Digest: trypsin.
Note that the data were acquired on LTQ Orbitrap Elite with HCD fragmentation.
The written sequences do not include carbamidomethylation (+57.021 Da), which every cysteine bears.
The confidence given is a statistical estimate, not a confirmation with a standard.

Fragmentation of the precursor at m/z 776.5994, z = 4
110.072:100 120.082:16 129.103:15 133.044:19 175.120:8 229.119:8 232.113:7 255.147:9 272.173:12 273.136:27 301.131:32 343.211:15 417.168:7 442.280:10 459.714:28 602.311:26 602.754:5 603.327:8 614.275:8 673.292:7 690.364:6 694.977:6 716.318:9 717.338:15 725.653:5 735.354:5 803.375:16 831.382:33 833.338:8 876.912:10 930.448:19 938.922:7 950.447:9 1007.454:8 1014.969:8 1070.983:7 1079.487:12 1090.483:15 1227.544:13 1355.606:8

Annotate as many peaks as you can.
{"110.072": "imm(H)", "120.082": "imm(F)", "133.044": "imm(C(cam))", "175.120": "y1", "255.147": "y2-17", "272.173": "y2", "273.136": "a2", "301.131": "b2", "343.211": "y3", "417.168": "b6^2", "442.280": "y4", "602.311": "y5", "602.754": "b9^2", "614.275": "y10^2", "673.292": "b5", "717.338": "y6", "803.375": "y13^2", "831.382": "y7", "876.912": "y14^2", "930.448": "y8", "938.922": "b14^2", "950.447": "y15^2", "1007.454": "b15^2", "1014.969": "y16^2", "1070.983": "y17-17^2", "1079.487": "y17^2", "1090.483": "y9", "1227.544": "y10", "1355.606": "y11"}

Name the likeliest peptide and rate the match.
#1 HYKEDCIEEFFHLQHCVNDCVAPR (near certain, 99%)

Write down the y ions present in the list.
y1, y2, y3, y4, y5, y6, y7, y8, y9, y10, y11, y13, y14, y15, y16 and y17.

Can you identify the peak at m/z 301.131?
m/z 301.131: b2, the first 2 residues (HY), charge 1+.

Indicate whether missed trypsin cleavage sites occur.
1 missed: after K3.